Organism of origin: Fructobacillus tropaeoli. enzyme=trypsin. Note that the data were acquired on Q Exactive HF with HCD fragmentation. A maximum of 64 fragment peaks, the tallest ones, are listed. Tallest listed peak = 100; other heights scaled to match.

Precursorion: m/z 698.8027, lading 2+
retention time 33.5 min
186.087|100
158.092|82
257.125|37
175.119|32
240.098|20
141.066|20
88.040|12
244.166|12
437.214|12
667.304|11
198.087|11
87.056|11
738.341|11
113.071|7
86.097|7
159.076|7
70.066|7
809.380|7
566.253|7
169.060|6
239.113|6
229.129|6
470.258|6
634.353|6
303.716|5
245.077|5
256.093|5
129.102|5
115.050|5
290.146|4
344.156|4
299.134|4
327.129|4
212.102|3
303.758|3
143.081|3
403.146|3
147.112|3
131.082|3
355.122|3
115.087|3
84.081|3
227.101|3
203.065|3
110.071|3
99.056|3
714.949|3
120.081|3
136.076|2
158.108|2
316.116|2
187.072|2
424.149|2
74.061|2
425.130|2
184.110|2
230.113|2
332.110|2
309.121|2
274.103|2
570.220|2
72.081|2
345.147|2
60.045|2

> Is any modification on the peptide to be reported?
No, none.

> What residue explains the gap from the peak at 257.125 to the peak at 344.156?
The spacing comes out at 87.031. That corresponds to serine (S), residue mass 87.032.

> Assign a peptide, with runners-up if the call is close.
NAASDEAATEFDR (prob. 99%)

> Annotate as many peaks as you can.
60.045 imm. S
74.061 imm. T
87.056 a1
88.040 imm. D
115.087 int. AA-CO
120.081 imm. F
131.082 int. AS-CO
141.066 int. AS-H2O
143.081 int. AA
158.092 a2
159.076 int. AS
169.060 b2-NH3
175.119 y1
186.087 b2
203.065 int. SD
212.102 int. AAS-H2O
229.129 a3
230.113 int. AAS
239.113 b3-H2O
240.098 b3-NH3
245.077 int. DE
256.093 int. ASD-H2O
257.125 b3
274.103 int. ASD
290.146 y2
316.116 int. DEA
327.129 b4-NH3
332.110 int. SDE
344.156 b4
403.146 int. ASDE
437.214 y3
566.253 y4
570.220 b6-H2O
667.304 y5
738.341 y6
809.380 y7

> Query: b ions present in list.
b2, b3 and b4.

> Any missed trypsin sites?
Zero.

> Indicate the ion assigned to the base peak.
Ion b2 is the peak at m/z 186.087: the first 2 residues (NA), charge 1+.